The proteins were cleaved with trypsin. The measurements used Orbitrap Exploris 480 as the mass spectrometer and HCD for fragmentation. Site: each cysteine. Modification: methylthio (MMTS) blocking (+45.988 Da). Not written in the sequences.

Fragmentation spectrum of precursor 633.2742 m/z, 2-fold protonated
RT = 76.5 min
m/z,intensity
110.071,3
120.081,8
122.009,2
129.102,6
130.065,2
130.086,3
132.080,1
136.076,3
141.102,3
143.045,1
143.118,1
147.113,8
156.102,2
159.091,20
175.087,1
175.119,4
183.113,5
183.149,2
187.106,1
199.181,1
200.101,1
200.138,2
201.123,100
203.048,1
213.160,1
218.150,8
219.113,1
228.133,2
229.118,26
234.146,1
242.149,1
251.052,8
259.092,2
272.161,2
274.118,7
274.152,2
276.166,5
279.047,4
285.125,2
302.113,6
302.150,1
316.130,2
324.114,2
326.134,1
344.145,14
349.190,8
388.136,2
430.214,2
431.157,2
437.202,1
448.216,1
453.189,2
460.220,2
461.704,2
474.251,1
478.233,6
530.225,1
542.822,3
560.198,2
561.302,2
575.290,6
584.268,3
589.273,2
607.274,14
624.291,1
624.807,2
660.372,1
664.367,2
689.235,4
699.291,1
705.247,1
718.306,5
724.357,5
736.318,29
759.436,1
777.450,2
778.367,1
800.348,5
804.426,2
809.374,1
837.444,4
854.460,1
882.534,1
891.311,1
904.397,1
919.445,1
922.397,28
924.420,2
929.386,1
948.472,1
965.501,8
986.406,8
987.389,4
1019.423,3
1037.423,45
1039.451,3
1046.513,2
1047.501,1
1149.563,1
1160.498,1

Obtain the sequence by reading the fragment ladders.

The 2+ precursor at m/z 633.2742 corresponds to a neutral mass of 1264.534 Da.

y series (read from the C-terminus; start 19.018, water plus a proton):
y1 147.113: +128.095 = K
y2 218.150: +71.037 = A
y3 349.190: +131.040 = M
y4 478.233: +129.043 = E
y5 607.274: +129.041 = E
y6 736.318: +129.044 = E
y7 922.397: +186.079 = W
y8 1037.423: +115.026 = D
Beyond the last y ion, up to the whole peptide (MH+): 228.12 = a gap, perhaps D + L/I, or E + V

b ions read from the N-terminal end; the starting point is a proton (1.007):
b2 229.118: +228.111 = a gap, perhaps D + L/I, or E + V, or M + P
b3 344.145: +115.027 = D
b4 530.225: +186.080 = W

The steps fix {228.111}DWEEEMAK, where a mass stands for residues that they leave open.

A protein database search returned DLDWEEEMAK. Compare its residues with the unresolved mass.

228.111: DL, 228.111 by calculation
Peptide mass: 1264.528 Da (calculated).

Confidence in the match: 0.99
Peak identities:
129.102 → y1-18
130.086 → y1-17
147.113 → y1
159.091 → imm(W)
200.138 → y2-18
201.123 → a2
218.150 → y2
229.118 → b2
259.092 → internal-EE
274.118 → internal-DW-28
302.113 → internal-DW
316.130 → internal-WE
326.134 → b3-18
344.145 → b3
349.190 → y3
388.136 → internal-EEE
431.157 → internal-DWE
453.189 → y7-17^2+
460.220 → y4-18
461.704 → y7^2+
478.233 → y4
530.225 → b4
560.198 → internal-DWEE
607.274 → y5
718.306 → y6-18
736.318 → y6
922.397 → y7
1019.423 → y8-18
1037.423 → y8